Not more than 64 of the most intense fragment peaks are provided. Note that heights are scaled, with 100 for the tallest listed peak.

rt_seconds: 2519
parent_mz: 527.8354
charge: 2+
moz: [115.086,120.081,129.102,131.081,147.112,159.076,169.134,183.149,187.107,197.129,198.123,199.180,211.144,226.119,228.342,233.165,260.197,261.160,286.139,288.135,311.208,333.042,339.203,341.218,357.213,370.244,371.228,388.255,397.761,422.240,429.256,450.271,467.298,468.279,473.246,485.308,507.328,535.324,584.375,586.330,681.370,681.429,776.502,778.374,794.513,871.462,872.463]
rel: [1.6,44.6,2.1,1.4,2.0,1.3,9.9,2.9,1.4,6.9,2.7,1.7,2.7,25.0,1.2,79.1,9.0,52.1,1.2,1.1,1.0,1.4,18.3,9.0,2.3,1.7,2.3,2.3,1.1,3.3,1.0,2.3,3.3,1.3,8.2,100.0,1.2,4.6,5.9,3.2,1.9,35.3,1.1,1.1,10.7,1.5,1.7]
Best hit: FLLPVPQLK (confidence 99%)
Modified residues: none | Precursor mass error: -2.3 ppm | Bond coverage: 7 of 8 | Precursor neutral mass: 1053.656 Da | Order taken from the database: F1-L2
Ions assigned: 120.08 Imm-F, 129.10 y1-H2O, 147.11 y1, 169.13 int. PV-CO, 183.15 int. LP-CO, 197.13 int. PV, 198.12 int. PQ-CO, 211.14 int. LP, 226.12 int. PQ, 233.17 a2, 260.20 y2, 261.16 b2, 339.20 int. PQL, 341.22 y6^2, 370.24 y3-H2O, 371.23 y3-NH3, 388.26 y3, 397.76 y7^2, 422.24 int. PVPQ, 467.30 y4-H2O, 468.28 y4-NH3, 485.31 y4, 535.32 int. PVPQL, 584.38 y5, 681.43 y6, 794.51 y7

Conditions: The enzyme used for digestion was trypsin. Tandem mass spectra were obtained on Q Exactive.